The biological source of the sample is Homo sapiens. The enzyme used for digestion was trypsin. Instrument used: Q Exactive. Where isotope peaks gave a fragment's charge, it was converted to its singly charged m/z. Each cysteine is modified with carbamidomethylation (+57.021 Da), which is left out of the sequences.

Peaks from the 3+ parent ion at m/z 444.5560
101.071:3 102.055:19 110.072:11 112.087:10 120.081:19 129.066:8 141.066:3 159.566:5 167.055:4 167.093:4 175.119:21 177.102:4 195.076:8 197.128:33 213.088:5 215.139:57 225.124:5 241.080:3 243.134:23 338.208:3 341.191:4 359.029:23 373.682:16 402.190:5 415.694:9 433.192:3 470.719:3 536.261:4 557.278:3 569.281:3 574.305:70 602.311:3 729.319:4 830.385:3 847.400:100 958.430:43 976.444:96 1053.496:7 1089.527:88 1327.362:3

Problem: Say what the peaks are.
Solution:
  175.119 y1
  574.305 y4
  373.682 y6^2
  847.400 y7
  976.444 y8
  1089.527 y9
  243.134 b2
  557.278 y4-NH3
  415.694 y7-NH3^2
  958.430 y8-H2O
  536.261 y9-H2O^2
  225.124 b2-H2O
  338.208 b3-H2O
  102.055 a1
  215.139 a2
  112.087 imm R-NH3

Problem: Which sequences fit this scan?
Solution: ELLETGDNRER
ID confidence: 99%

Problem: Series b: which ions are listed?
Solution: b2.

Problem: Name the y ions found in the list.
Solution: y1, y4, y6, y7, y8 and y9.